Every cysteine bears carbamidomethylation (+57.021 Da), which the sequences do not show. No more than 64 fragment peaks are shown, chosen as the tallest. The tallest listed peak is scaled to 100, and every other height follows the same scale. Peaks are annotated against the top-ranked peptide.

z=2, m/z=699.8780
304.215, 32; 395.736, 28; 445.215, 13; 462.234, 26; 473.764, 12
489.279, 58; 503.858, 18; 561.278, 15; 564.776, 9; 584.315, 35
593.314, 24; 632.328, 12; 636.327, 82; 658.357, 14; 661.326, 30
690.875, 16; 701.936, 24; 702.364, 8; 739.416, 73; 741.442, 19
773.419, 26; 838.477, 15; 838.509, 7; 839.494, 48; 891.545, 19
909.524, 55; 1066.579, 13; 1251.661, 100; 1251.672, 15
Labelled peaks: y4 at 489.279, y6 at 739.416, y7 at 838.477, y8 at 909.524, y12 at 1251.672, b8 at 773.419, p-H2O 2+ at 690.875
Candidate: FGGDLAVIHADRK
Confidence in the match: 99%
Modified residues: none
Formula: C62H99N19O18
Calculated monoisotopic mass: 1397.7415 Da
Error: -0.1 ppm
Matched intensity: 31%
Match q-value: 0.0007
Protein's organism: Caulobacter vibrioides
Measured neutral mass: 1397.741 Da
Residues the ladder does not order: G2-L5, A10-K13

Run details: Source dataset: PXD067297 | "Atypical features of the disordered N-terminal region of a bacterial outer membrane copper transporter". The analysed material came from Caulobacter vibrioides NA1000. Conditions of this sample: strain: NA1000; medium: PYE. Enzyme used for proteolysis: trypsin. Spectra from timsTOF Pro.